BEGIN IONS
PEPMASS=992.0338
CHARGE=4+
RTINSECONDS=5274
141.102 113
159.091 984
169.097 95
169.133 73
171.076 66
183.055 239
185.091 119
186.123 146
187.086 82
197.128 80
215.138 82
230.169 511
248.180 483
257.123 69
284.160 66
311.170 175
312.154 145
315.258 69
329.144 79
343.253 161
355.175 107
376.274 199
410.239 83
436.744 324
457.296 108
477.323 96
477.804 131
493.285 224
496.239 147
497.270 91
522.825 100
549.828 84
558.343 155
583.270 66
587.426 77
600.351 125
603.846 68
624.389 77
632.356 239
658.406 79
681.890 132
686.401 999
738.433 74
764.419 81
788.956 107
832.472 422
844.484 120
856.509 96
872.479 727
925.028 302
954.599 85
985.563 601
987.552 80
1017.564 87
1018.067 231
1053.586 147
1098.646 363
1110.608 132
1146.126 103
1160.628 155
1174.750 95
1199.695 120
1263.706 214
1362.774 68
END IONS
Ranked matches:
  (tmt)-INTQWLLTSGTTEANAWK(tmt)STLVGH(cam)DTFTK(tmt)	0.60
  (tmt)-INTQWLLTSGTTEANAWK(tmt)STLVGHD(cam)TFTK(tmt)	0.05
Same sequence; the site is what is uncertain.
Peaks accounted for, taking the likeliest candidate:
376.274	y1
477.323	y2
624.389	y3
925.028	y12²⁺
1018.067	y13²⁺
1053.586	y14²⁺
1110.608	y15²⁺
1146.126	y16²⁺
764.419	y16³⁺
343.253	b1
457.296	b2
558.343	b3
686.401	b4
872.479	b5
985.563	b6
1098.646	b7
1199.695	b8
315.258	a1
658.406	a4
844.484	a5
197.128	LT-H2O internal
215.138	LT internal
257.123	ANA internal
159.091	Imm-W
230.169	cleaved tag

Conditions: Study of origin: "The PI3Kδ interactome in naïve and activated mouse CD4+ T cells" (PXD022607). Sample source (organism): Mus musculus. Sample details: material: CD4+ T cell blasts; extract: streptavidin affinity purification; mixed: p110δ-AviTag vs control pull-down, unstimulated vs TCR-stimulated. Digestion was done with trypsin. Acquisition: HCD on Q Exactive Plus.